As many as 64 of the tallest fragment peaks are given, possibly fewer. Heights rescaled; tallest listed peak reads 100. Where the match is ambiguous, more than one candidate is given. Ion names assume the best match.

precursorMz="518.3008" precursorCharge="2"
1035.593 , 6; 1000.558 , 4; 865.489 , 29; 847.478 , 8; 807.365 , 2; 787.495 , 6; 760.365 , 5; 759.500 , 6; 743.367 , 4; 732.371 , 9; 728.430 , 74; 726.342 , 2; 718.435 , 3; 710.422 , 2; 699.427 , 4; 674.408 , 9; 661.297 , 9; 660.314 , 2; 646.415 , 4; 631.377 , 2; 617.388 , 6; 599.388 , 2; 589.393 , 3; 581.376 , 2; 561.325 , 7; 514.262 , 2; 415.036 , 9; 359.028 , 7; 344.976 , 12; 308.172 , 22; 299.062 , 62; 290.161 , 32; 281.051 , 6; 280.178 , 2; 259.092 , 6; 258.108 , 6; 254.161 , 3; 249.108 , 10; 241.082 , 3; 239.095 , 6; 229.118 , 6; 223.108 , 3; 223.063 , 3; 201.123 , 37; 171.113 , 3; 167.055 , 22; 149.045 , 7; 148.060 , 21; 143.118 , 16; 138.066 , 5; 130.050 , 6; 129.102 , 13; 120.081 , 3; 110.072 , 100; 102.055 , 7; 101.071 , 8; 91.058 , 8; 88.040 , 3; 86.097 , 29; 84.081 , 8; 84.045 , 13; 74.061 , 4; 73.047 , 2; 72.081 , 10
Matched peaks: immonium T = 74.06; immonium E-H2O = 84.05; immonium L/I = 86.10; immonium E = 102.06; immonium H = 110.07; y1-H2O = 130.05; a2 = 143.12; y1 = 148.06; b2 = 171.11; y2 = 249.11; internal-PR = 254.16; a3 = 280.18; b3-H2O = 290.16; b3 = 308.17; b5 = 561.33; internal-PRIIT = 581.38; y5 = 631.38; a6 = 646.42; b6 = 674.41; y6-H2O = 710.42; y6 = 728.43; a7 = 759.50; b7 = 787.50; y7-H2O = 847.48; y7 = 865.49; p = 1035.59
Best hit: GLHPRIITE, almost certain, 99%
PTMs: none; Molecular formula: C46H78N14O13; Calculated monoisotopic mass: 1034.5873 Da; Mass error: -0.2 ppm; Backbone bonds with an ion: 7 of 8; Protein's organism: Homo sapiens; Precursor neutral mass: 1034.587 Da; Stretches of unproven order: G1-L2

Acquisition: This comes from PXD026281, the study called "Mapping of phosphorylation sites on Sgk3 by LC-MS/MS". The material is from Homo sapiens. Recorded for this sample: strain: HEK 293T cells (expression host); material: purified recombinant Sgk3 protein; extract: GluC digest. The enzyme used for digestion was Glu-C. Data acquired on Q Exactive. Processing: isotope clusters collapsed and converted to charge 1; other peaks left as measured.